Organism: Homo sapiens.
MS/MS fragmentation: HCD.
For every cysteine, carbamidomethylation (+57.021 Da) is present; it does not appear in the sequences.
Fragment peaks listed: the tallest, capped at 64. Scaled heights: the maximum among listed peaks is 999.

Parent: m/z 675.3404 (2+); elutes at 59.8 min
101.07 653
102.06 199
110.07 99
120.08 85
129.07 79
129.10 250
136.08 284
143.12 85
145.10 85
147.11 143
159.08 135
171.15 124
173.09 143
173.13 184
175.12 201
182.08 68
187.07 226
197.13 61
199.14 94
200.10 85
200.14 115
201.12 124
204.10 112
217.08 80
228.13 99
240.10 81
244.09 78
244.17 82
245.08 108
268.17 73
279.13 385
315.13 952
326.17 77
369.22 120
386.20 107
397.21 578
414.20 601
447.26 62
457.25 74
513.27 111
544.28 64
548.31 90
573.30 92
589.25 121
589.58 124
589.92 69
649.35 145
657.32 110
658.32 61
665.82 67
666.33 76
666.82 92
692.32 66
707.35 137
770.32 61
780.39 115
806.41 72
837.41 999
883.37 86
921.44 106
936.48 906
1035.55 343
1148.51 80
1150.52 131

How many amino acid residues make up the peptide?
Residues: 14.

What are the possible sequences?
DAQVVGMTTTGAAK
Confidence: very strong, 99%

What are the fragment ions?
- 147.11: y1
- 447.26: y5
- 548.31: y6
- 649.35: y7
- 780.39: y8
- 837.41: y9
- 936.48: y10
- 1035.55: y11
- 187.07: b2
- 315.13: b3
- 414.20: b4
- 513.27: b5
- 129.10: y1-H2O
- 200.14: y2-H2O
- 201.12: y2-NH3
- 573.30: y12-H2O 2+
- 159.08: a2
- 386.20: a4
- 666.33: prec-H2O 2+
- 129.07: GA internal
- 171.15: VV-CO internal
- 199.14: VV internal
- 200.10: AQ internal
- 228.13: QV internal
- 101.07: imm Q

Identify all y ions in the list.
y1, y5, y6, y7, y8, y9, y10 and y11.

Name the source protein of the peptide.
NFX1-type zinc finger-containing protein 1 (ZNFX1, Q9P2E3), residues 977 to 990.

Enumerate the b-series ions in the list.
b2, b3, b4 and b5.

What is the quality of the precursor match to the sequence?
A theoretical m/z of 675.3401 puts the error at +0.4 ppm.